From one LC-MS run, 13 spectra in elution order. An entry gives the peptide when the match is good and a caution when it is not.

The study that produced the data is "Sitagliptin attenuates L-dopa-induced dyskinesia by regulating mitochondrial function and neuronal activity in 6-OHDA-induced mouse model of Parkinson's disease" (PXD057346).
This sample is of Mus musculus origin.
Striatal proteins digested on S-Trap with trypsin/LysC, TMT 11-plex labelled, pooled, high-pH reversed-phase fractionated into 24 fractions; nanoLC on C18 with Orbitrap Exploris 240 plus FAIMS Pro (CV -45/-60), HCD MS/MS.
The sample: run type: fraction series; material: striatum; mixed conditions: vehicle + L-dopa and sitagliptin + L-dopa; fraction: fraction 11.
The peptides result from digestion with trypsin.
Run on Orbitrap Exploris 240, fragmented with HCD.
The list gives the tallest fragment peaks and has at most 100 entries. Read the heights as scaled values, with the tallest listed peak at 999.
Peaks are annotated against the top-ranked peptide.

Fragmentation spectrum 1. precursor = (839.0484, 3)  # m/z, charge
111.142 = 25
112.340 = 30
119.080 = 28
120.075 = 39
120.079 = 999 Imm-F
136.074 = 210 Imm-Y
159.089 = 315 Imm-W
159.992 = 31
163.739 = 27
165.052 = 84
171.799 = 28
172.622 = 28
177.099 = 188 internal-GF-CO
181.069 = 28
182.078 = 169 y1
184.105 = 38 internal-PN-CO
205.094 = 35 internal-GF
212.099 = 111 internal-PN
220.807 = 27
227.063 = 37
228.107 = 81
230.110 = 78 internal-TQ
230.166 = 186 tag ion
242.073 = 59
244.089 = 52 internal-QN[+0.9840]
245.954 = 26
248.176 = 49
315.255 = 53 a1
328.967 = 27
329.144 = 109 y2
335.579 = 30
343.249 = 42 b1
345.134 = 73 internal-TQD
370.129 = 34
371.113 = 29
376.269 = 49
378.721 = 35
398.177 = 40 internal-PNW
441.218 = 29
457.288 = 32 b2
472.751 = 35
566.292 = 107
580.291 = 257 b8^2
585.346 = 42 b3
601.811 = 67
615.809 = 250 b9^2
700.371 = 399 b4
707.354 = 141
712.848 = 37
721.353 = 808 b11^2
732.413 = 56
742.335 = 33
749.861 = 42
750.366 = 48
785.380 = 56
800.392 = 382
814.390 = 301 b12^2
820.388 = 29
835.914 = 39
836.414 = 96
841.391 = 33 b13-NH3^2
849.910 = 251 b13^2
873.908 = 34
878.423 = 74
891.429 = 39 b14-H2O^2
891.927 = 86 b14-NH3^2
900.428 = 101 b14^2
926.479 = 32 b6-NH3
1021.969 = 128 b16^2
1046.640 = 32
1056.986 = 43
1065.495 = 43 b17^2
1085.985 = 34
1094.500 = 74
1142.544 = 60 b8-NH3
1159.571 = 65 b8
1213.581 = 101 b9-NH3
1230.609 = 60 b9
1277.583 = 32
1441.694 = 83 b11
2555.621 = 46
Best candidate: [+229.1629]-LNQN[+0.9840]SRSEAPNWATQDSGFY
Probability: 99%
Other possibilities: none found

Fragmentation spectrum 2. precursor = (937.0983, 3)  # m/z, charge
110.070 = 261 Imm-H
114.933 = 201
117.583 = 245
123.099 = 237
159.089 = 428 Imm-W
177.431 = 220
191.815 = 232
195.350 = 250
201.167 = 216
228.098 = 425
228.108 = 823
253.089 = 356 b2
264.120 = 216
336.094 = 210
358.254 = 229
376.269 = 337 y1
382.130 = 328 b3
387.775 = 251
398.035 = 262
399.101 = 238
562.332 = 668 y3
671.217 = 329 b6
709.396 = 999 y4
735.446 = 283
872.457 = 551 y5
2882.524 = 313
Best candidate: DHEDSSLQWSNPAQQTLYFGEK[+229.1629]
Probability: 90%
Other possibilities: none found

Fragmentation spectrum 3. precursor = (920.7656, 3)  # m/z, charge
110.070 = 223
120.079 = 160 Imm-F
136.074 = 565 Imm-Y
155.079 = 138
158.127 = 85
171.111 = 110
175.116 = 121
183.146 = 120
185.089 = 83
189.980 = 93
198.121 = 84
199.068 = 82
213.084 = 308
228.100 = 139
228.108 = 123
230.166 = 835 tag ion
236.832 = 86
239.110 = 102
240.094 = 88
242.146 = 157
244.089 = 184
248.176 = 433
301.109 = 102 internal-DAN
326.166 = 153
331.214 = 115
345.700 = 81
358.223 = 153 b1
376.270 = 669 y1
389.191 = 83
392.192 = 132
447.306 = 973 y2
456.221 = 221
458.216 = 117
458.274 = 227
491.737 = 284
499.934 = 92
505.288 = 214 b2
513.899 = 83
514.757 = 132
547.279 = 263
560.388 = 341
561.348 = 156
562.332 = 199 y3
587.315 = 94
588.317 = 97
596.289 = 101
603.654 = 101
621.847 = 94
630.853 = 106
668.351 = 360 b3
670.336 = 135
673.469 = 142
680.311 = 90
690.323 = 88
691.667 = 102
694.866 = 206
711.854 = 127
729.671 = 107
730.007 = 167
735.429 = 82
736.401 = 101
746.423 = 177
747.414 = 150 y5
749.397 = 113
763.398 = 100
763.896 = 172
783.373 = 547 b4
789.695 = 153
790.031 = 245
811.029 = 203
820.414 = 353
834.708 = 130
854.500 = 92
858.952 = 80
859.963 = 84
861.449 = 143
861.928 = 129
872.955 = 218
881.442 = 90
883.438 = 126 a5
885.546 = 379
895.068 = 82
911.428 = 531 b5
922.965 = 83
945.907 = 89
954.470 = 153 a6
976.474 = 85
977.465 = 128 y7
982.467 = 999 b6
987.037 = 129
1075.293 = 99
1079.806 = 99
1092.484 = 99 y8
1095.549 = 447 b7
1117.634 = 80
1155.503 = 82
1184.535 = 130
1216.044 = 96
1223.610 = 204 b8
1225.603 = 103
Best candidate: [+229.1629]-QFYDQALQQAVM[+15.9949]DDDANN[+0.9840]AK[+229.1629]
Probability: 35%
Other possibilities: [+229.1629]-QFYDQALQQAVM[+15.9949]DDDAN[+0.9840]NAK[+229.1629] (confidence 10%); [+229.1629]-QFYDQALQQAVM[+15.9949]DDDANNAK[+229.1629] with an M+1 precursor (confidence 10%); other (confidence 45%)

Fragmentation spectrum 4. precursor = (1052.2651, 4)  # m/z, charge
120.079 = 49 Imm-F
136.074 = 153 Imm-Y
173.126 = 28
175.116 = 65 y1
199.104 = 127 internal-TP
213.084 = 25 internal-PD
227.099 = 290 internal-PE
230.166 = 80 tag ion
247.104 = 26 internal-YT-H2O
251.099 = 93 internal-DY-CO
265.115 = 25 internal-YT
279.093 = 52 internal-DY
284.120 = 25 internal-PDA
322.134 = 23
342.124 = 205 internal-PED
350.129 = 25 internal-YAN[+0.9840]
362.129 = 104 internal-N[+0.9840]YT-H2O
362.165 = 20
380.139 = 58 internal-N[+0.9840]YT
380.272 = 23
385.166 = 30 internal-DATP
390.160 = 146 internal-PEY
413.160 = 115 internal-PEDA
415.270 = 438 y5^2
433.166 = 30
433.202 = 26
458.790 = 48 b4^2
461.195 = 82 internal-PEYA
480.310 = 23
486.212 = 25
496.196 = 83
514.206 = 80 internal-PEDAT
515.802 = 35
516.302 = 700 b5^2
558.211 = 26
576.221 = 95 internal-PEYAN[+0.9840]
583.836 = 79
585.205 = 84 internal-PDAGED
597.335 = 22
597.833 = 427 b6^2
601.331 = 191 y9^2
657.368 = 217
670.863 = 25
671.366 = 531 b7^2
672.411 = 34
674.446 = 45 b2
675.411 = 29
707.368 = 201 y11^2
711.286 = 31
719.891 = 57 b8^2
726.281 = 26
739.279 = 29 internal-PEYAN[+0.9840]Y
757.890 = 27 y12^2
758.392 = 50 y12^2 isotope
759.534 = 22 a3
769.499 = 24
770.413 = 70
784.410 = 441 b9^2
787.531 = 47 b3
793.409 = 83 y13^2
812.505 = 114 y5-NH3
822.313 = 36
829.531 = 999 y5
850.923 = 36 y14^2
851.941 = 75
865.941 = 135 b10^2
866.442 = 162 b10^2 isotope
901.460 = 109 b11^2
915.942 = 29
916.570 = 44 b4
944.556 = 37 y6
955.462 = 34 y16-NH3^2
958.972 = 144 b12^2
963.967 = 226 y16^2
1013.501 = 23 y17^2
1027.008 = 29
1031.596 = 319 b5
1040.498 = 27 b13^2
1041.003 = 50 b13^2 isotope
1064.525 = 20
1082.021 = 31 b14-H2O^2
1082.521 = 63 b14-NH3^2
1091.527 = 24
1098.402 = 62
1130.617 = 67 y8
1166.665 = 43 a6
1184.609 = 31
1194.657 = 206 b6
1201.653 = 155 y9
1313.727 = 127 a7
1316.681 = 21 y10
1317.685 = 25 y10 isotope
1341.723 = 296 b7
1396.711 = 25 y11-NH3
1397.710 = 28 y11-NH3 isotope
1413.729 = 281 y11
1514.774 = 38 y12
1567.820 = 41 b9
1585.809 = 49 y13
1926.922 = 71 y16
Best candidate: [+229.1629]-SK[+229.1629]IEDYFPEYAN[+0.9840]YTVPEDATPDAGEDPK[+229.1629]VTR
Probability: 90%
Other possibilities: none found

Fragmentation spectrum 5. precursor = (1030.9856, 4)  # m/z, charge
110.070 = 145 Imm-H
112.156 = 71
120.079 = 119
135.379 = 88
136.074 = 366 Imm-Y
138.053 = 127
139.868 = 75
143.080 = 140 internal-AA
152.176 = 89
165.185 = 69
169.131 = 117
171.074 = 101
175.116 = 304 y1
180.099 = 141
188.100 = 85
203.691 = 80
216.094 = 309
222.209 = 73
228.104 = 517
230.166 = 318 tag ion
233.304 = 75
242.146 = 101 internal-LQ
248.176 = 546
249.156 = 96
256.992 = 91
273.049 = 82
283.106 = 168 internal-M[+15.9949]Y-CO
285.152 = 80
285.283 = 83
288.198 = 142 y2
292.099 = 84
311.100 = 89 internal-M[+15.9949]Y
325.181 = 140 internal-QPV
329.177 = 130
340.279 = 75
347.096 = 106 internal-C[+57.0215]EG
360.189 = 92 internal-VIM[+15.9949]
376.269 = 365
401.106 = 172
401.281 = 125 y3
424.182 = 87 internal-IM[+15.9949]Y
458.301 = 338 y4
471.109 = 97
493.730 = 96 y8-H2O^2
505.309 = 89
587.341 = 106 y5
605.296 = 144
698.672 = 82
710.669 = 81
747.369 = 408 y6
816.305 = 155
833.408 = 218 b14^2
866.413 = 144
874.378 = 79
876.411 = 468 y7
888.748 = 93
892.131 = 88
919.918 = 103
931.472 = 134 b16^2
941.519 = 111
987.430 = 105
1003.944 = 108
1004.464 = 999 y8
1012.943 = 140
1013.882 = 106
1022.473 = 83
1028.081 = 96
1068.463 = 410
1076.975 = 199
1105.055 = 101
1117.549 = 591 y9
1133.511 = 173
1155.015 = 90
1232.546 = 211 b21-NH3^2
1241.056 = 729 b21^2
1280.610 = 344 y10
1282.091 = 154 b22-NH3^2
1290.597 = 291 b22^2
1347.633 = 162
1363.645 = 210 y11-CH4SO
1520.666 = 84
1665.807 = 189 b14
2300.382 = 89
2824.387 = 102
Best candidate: [+229.1629]-NTLQADAAHLESGQPVQC[+57.0215]ESDVIM[+15.9949]YIQEC[+57.0215]EGLIR with an M+1 precursor
Probability: 90%
Other possibilities: none found

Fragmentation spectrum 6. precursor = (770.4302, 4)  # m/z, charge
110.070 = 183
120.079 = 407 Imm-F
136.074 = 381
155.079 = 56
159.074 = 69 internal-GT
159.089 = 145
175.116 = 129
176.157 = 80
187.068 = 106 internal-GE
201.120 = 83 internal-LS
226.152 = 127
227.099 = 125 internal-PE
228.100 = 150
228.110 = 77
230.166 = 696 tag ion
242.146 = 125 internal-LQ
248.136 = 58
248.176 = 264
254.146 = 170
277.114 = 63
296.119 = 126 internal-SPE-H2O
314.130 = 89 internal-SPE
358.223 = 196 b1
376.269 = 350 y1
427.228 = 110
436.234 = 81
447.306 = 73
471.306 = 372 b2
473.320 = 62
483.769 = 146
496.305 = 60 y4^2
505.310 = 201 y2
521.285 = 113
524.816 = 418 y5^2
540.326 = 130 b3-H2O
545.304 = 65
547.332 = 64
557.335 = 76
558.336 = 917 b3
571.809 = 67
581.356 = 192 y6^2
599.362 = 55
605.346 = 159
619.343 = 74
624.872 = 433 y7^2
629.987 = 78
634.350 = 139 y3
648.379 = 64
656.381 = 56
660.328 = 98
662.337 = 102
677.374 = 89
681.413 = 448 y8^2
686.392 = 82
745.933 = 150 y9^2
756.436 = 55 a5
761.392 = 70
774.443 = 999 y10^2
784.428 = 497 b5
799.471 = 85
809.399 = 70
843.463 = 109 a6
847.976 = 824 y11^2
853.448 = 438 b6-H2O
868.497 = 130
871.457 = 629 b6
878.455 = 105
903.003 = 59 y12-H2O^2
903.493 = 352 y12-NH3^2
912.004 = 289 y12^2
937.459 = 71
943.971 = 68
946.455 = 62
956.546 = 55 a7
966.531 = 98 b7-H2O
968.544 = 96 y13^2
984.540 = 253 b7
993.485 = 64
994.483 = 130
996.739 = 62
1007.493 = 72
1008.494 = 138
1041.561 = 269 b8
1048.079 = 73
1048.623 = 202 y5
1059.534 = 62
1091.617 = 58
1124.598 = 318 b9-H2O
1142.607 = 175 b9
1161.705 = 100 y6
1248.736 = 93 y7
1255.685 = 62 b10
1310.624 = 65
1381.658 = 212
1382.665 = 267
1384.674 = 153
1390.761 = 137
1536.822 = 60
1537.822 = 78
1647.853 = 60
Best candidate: [+229.1629]-QLSPESLGTLQFGELSLGK[+229.1629]EEK[+229.1629] with an M+1 precursor
Probability: 99%
Other possibilities: none found

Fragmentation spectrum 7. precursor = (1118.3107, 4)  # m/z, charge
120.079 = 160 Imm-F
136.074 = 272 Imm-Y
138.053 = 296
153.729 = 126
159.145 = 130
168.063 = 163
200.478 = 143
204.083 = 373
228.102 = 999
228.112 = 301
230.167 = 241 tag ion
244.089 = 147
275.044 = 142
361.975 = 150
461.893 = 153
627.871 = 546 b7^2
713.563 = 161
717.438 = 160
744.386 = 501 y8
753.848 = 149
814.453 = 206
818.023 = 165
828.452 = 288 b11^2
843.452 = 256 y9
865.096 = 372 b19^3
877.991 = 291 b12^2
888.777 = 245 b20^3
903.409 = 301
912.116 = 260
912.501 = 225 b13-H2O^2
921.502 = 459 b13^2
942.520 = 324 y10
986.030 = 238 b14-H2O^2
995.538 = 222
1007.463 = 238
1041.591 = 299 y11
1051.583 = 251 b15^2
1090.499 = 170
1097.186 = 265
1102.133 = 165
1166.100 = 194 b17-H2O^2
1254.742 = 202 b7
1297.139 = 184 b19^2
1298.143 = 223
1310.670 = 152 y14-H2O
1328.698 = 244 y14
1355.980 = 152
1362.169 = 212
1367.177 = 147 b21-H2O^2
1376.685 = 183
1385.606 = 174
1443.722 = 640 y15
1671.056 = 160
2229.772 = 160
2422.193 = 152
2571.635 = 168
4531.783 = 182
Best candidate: [+229.1629]-RLGK[+229.1629]PEDC[+57.0215]AGIVSFLC[+57.0215]SEDASYIN[+0.9840]GETVVVGGGTPSRL
Probability: 85%
Other possibilities: other (confidence 15%)

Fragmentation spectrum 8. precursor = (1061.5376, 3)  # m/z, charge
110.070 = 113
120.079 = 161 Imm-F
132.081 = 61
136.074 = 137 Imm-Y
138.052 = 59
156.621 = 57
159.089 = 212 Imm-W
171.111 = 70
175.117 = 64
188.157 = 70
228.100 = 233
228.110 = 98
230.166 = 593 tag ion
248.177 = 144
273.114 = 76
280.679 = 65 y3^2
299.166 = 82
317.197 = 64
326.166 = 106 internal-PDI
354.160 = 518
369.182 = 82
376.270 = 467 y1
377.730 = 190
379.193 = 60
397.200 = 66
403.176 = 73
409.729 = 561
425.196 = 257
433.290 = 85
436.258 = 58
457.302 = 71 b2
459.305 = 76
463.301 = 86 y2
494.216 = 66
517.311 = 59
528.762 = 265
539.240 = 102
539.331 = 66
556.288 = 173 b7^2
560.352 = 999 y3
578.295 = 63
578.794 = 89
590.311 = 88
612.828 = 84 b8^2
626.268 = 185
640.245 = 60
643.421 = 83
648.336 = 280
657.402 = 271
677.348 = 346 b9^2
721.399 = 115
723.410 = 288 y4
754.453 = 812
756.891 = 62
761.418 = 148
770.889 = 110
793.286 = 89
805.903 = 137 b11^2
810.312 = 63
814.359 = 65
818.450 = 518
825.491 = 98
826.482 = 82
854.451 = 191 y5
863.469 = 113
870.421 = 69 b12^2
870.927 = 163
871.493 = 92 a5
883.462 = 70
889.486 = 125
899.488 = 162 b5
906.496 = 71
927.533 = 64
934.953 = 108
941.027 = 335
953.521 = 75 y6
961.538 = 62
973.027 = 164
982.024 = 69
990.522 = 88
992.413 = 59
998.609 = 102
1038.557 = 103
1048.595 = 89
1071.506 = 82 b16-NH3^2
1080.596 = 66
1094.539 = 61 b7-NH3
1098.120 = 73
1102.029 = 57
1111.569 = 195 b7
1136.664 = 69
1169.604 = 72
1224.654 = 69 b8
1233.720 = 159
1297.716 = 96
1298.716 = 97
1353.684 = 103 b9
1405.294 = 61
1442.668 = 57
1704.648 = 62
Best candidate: [+229.1629]-ARQWQPDIEWAEQFSGAVMYPSK[+229.1629]
Probability: 90%
Other possibilities: none found

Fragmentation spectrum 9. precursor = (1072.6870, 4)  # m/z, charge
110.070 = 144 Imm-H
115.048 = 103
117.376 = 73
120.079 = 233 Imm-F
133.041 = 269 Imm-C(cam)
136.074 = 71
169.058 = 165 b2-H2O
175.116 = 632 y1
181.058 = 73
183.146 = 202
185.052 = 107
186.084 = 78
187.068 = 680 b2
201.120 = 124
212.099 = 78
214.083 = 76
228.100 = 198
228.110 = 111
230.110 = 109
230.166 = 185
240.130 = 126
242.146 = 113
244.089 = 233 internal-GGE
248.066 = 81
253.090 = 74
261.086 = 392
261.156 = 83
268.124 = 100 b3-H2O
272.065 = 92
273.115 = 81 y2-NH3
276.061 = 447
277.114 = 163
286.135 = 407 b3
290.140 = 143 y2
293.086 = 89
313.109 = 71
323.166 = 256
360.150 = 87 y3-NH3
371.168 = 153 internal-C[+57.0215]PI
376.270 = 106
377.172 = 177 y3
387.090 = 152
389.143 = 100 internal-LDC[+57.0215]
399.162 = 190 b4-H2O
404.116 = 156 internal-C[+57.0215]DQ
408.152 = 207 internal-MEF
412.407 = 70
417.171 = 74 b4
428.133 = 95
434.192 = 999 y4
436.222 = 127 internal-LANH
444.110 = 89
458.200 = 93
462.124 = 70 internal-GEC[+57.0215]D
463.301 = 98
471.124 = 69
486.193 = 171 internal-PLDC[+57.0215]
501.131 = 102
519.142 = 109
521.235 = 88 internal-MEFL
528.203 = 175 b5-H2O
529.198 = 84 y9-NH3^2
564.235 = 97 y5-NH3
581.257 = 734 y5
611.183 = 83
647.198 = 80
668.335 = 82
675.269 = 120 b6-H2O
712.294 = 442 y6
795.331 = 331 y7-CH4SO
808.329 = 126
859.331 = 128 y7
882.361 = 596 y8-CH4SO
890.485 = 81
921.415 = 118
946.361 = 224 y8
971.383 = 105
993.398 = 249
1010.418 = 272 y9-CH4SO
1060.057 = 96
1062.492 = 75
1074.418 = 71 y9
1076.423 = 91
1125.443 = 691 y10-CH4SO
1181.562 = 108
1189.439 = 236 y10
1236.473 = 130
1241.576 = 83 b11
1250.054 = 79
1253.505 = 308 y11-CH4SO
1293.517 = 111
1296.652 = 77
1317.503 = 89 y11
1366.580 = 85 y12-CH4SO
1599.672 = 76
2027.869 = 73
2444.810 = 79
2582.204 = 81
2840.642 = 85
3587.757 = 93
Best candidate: EGVMEFLLANHPLDC[+57.0215]PIC[+57.0215]DQGGEC[+57.0215]DLQDQSM[+15.9949]MFGSDR
Probability: 85%
Other possibilities: other (confidence 15%)

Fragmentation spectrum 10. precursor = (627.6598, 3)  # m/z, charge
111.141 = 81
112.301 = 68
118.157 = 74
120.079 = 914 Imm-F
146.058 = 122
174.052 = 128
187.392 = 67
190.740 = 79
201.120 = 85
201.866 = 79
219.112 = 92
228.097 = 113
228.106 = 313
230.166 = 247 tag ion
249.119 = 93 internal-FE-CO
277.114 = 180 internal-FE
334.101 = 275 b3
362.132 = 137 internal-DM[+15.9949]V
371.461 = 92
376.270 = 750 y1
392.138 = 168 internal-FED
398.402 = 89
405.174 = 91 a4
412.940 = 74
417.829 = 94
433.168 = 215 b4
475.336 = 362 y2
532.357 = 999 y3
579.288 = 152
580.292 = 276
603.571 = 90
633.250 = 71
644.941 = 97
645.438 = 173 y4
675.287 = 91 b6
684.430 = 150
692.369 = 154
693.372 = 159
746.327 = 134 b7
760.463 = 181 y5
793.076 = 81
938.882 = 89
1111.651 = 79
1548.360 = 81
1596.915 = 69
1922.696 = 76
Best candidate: ADM[+15.9949]VIEAVFEDLGVK[+229.1629]
Probability: 99%
Other possibilities: none found

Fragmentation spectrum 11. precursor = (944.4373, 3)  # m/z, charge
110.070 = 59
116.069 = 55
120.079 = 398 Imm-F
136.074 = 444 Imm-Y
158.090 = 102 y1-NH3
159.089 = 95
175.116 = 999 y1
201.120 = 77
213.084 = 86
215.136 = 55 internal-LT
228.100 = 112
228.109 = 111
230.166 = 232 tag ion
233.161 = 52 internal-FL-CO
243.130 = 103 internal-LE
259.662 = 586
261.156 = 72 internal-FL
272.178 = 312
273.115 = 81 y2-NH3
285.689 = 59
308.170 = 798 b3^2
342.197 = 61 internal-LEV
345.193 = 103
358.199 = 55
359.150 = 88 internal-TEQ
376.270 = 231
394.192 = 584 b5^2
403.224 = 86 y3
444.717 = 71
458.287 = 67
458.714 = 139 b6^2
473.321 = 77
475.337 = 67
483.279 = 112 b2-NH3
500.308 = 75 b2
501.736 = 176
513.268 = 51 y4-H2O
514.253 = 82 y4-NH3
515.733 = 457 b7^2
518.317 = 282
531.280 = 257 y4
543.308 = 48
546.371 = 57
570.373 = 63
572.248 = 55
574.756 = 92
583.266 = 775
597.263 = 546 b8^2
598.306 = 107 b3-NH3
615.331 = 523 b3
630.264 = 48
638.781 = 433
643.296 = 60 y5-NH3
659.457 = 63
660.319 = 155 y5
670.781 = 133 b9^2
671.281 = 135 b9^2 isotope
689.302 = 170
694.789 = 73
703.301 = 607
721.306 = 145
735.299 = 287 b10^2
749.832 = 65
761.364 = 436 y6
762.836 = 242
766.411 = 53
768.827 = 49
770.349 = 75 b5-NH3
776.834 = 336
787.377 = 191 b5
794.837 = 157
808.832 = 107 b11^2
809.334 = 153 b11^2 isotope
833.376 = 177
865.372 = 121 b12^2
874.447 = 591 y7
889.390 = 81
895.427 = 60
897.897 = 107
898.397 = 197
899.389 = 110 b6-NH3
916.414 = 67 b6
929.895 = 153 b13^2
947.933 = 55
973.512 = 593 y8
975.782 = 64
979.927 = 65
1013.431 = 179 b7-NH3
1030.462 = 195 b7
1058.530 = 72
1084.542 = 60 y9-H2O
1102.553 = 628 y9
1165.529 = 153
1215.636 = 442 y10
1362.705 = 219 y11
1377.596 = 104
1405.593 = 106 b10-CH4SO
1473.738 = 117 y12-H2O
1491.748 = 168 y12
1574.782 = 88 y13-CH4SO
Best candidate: [+229.1629]-NRN[+0.9840]GDENYM[+15.9949]EFLEVLTEQLDR
Probability: 98%
Other possibilities: none found

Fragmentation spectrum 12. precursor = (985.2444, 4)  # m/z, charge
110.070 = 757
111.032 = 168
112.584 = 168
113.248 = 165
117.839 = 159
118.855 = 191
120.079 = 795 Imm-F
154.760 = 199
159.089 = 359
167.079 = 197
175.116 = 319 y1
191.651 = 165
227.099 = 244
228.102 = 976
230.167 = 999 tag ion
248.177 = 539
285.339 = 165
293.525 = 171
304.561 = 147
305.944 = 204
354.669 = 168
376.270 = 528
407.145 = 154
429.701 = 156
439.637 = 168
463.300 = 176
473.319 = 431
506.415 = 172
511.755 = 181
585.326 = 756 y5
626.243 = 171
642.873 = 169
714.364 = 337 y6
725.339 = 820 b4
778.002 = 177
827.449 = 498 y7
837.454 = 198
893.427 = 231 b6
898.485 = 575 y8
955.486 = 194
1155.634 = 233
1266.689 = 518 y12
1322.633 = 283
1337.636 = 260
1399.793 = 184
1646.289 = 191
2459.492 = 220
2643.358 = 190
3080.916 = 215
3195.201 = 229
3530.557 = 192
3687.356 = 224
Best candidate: [+229.1629]-TC[+57.0215]FSPASDGSDFTFLRPLSVQQPSALALEPEALR with an M+1 precursor
Probability: 60%
Other possibilities: other (confidence 40%)

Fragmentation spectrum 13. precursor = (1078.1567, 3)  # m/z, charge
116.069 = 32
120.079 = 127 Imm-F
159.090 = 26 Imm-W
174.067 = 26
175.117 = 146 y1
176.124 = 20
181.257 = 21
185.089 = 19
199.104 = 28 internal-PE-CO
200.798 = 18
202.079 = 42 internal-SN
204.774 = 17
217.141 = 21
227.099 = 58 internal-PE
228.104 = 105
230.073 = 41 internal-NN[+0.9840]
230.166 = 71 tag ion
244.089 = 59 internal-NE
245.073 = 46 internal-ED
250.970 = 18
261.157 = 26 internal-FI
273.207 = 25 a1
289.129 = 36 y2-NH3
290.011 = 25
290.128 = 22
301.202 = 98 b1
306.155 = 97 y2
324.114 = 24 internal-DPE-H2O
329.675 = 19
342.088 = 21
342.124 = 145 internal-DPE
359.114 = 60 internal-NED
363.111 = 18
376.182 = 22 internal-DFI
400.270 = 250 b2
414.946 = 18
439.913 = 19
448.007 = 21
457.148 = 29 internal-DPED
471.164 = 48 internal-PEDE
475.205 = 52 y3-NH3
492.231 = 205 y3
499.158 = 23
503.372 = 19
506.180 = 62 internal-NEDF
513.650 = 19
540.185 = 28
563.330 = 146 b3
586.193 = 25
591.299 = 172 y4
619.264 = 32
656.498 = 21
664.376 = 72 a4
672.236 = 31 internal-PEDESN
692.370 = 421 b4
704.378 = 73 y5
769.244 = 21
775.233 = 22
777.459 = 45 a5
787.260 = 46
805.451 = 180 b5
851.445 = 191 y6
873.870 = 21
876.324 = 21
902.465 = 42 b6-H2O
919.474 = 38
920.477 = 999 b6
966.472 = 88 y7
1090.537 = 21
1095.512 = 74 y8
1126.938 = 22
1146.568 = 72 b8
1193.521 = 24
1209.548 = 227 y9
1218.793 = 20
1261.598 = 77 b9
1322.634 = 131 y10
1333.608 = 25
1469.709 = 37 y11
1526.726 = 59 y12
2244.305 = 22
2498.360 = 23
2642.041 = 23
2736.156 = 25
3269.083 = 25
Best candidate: [+229.1629]-AVYELDPEDESNN[+0.9840]GFINEDFIVWMR
Probability: 75%
Other possibilities: [+229.1629]-AVYELDPEDESN[+0.9840]NGFINEDFIVWMR (confidence 10%); other (confidence 15%)